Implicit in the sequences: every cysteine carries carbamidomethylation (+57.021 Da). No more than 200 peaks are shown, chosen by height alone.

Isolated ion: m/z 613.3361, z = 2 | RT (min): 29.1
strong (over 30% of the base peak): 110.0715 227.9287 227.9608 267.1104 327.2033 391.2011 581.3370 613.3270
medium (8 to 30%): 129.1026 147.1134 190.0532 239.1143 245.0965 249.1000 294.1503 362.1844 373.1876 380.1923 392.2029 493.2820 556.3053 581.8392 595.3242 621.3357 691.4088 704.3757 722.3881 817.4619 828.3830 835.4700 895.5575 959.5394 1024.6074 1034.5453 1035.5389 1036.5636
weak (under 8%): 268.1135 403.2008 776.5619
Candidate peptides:
1. HELIQTLPM[+15.9949]K: near certain
Matched intensity: 65%; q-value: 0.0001
What each peak is: immonium H 110.0715, y1-H2O 129.1026, y1 147.1134, a2 239.1143, int(PM[+15.9949]) 245.0965, b2-H2O 249.1000, b2 267.1104, b2 13C 268.1135, y2 294.1503, y3-CH4SO 327.2033, b3-H2O 362.1844, b3 380.1923, y3 391.2011, y3 13C 392.2029, b4 493.2820, precursor-CH4SO^2+ 581.3370, precursor-CH4SO^2+ 13C 581.8392, b5 621.3357, b6-H2O 704.3757, b6 722.3881, b7-H2O 817.4619, b7 835.4700, y9-CH4SO 1024.6074

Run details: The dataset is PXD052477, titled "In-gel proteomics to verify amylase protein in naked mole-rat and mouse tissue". The study's record names Mus musculus and Heterocephalus glaber. Conditions of this sample: extract: in-gel tryptic digest. Protease for the digest: trypsin. Spectra from Orbitrap Exploris 480, fragmentation method HCD.